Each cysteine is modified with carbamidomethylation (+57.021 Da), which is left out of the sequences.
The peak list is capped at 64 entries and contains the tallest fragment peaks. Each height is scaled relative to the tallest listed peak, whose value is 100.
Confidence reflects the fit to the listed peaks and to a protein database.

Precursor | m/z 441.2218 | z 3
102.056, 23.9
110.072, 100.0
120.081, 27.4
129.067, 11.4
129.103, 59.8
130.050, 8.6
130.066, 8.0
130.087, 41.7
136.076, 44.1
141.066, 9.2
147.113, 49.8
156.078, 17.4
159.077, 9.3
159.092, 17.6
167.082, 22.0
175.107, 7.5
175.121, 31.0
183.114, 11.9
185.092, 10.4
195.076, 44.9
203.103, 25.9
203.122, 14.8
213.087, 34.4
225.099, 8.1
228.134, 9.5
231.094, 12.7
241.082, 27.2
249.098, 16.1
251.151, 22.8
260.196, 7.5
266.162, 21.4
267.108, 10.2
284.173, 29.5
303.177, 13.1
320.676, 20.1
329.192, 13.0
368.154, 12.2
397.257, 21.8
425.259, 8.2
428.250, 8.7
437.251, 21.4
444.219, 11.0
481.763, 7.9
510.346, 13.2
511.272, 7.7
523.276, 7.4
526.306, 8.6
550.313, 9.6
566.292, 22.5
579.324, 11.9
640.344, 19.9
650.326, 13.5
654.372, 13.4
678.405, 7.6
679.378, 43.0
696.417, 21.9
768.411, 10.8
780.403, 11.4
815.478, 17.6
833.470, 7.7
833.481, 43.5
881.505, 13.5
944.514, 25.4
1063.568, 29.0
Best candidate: EETEHWLLHK
Confidence: 99%
Close rivals: none close
PTMs: none | Theoretical neutral mass: 1320.6463 Da | Mass error: -2.0 ppm | Backbone bonds with an ion: 8 of 9 | Observed mass: 1320.644 Da
Peak annotations: a1 = 102.056, imm(H) = 110.072, y1-H2O = 129.103, y1-NH3 = 130.087, y1 = 147.113, imm(W) = 159.092, a2 = 231.094, b2-H2O = 241.082, y2-H2O = 266.162, y2 = 284.173, y3 = 397.257, y7^2+ = 481.763, y4 = 510.346, y8-H2O^2+ = 523.276, internal-HWLL = 550.313, y5 = 696.417, y6 = 833.481, y7-H2O = 944.514, y8 = 1063.568

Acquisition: organism=Sordaria macrospora. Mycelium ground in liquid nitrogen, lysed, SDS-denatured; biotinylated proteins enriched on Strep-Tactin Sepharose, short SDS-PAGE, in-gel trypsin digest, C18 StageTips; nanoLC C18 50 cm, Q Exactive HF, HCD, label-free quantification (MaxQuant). The sample: material: mycelium; medium: Sordaria Westergaard's medium with 50 nM biotin and 40 mg/L arginine; time: 4 days growth; treatment: biotin boost 10 µM, 30 min; extract: biotin affinity purification (Strep-Tactin). Protein digestion was performed with trypsin. What were the spectra measured on? Q Exactive HF. These are deconvoluted peaks, so an ion of higher charge, the precursor included, can appear at its 1+ m/z.